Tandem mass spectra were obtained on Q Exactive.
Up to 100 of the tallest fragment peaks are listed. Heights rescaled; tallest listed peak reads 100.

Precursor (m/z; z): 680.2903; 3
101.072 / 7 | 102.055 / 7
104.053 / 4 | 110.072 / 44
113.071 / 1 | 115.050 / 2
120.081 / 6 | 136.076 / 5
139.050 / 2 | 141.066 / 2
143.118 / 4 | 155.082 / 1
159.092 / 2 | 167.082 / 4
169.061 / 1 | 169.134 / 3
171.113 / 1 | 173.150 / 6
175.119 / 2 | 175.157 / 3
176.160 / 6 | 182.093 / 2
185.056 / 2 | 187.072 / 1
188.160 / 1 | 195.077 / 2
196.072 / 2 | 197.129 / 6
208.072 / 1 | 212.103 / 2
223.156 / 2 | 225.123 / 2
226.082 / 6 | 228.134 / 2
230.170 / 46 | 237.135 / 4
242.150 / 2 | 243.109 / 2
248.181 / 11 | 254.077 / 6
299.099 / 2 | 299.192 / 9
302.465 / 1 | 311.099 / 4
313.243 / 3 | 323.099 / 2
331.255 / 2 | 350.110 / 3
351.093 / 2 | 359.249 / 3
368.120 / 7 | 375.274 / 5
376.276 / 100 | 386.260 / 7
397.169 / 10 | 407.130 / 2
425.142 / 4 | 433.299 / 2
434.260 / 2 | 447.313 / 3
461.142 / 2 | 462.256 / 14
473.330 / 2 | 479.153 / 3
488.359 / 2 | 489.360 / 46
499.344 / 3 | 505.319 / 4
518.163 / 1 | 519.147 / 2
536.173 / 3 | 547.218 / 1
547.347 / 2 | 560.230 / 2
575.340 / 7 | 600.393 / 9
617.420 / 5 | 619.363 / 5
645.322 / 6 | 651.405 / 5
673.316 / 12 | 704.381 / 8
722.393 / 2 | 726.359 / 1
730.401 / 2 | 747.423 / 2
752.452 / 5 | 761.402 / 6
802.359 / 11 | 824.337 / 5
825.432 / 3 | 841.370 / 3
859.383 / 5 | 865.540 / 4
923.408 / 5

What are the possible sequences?
- (tmt)-S(ph)YLEGS(ph)S(ph)DNQLK(tmt) | 99%

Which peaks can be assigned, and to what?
[(376.276, "y1"), (489.360, "y2"), (617.420, "y3"), (397.169, "b1"), (560.230, "b2"), (673.316, "b3"), (802.359, "b4"), (859.383, "b5"), (359.249, "y1-NH3"), (600.393, "y3-NH3"), (462.256, "b2-H3PO4"), (575.340, "b3-H3PO4"), (704.381, "b4-H3PO4"), (761.402, "b5-H3PO4"), (841.370, "b5-H2O"), (645.322, "a3"), (169.061, "int(EG-H2O)"), (187.072, "int(EG)"), (242.150, "int(QL)"), (243.109, "int(NQ)"), (101.072, "Imm-Q"), (102.055, "Imm-E"), (136.076, "Imm-Y"), (230.170, "whole tag")]

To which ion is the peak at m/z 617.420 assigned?
Ion: y3. m/z: 617.420. Corresponds to the last 3 residues (QLK), charge 1+.

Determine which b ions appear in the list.
b1, b2, b3, b4 and b5.

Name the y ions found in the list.
y1, y2 and y3.